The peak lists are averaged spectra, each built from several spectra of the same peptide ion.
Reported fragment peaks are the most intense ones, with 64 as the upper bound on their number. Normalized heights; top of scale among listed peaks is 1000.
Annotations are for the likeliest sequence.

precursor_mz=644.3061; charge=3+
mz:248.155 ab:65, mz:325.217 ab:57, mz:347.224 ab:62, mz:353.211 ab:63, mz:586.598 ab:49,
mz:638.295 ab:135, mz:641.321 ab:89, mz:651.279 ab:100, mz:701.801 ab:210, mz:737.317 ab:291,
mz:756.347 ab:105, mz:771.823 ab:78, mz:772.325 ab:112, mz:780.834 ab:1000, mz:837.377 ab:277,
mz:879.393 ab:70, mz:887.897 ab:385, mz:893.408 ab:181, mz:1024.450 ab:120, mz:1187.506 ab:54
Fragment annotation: y2+ +TK 248.155 | y3+ +V 347.224 | y5+ +YM 641.321 | y6+ +D 756.347 | y7+ +H 893.408 | y8+ +M 1024.450 | y9+ +Y 1187.506 | y10++ +N 651.279 | y11++ +T 701.801 | y12++ +A 737.317 | y13++ +S 780.834 | y14++ +L 837.377 | y15++ +T 887.897 | y13-H2O++ 771.823 | y13-NH3++ 772.325 | y15-NH3++ 879.393 | b4-H2O+ 353.211 | precursor-H2O+++ 638.295
Peptide: GVTLSATNYMHDYMVTK
Match confidence: 99%
Mods: none
Intensity explained: 97%
Bond coverage: 13 of 16
Order not shown by the fragments: G1-V2, Y13-M14, T16-K17

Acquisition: The origin of the sample is Zea mays. The fragments were produced by CID.